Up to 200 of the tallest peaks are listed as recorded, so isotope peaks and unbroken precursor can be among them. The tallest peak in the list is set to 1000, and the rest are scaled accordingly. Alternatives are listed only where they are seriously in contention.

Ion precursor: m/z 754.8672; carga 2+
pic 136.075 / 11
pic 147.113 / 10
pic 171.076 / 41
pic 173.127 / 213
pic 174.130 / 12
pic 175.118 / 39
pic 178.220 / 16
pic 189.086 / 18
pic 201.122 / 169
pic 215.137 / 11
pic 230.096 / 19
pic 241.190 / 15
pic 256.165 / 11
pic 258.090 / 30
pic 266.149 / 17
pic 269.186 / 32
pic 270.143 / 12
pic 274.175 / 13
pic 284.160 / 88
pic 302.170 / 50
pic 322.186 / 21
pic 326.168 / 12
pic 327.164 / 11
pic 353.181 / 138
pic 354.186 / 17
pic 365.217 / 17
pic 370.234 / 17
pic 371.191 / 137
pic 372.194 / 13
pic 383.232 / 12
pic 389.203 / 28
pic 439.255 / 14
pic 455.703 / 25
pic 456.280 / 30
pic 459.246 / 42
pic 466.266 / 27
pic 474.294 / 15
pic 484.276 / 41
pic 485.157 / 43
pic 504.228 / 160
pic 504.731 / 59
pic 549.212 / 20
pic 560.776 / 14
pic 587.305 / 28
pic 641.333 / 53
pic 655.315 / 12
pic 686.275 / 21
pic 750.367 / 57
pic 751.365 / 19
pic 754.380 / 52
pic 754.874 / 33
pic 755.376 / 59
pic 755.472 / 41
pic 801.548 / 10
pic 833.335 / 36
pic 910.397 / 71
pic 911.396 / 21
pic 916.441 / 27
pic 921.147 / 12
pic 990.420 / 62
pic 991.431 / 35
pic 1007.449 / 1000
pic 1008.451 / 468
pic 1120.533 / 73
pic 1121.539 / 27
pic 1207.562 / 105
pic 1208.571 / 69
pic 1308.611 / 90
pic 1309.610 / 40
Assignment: SLTSLPC(cam)YQHFR
Estimated confidence: 99%
Not ruled out: -
Mods: carbamidomethylation on C7
Chemical formula: C67H101N19O19S
Theoretical neutral mass: 1507.7242 Da
Matched intensity: 82%
Cleavages seen: 10 of 11
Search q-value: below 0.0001
Source protein: Membrane frizzled-related protein (MFRP, Q9BY79)
Neutral mass: 1507.720 Da
Order not shown by the fragments: S1-L2
Marked peaks:
136.075	imm Y
171.076	int. TS-H2O
173.127	a2
174.130	a2 iso1
175.118	y1
189.086	int. TS
201.122	b2
215.137	int. LT
230.096	int. PC(cam)-CO
258.090	int. PC(cam)
274.175	a3
284.160	b3-H2O
302.170	b3
322.186	y2
371.191	b4-H2O
372.194	b4-H2O iso1
389.203	b4
455.703	y6^2
459.246	y3
484.276	b5-H2O
504.228	y7^2
504.731	y7^2 iso1
549.212	int. PC(cam)YQ
560.776	y8^2
587.305	y4
686.275	int. PC(cam)YQH
750.367	y5
751.365	y5 iso1
833.335	int. PC(cam)YQHF
910.397	y6
911.396	y6 iso1
990.420	y7-NH3
991.431	y7-NH3 iso1
1007.449	y7
1008.451	y7 iso1
1120.533	y8
1121.539	y8 iso1
1207.562	y9
1208.571	y9 iso1
1308.611	y10
1309.610	y10 iso1

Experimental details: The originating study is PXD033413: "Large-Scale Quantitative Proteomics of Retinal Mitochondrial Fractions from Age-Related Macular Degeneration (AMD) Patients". Species sampled: Homo sapiens. Sample details: material: retinal pigment epithelium, organelle-enriched fraction; clinical group: early AMD (Minnesota Grading System stage 2). Peptides were produced with trypsin as the protease. Instrument = Orbitrap Fusion Lumos.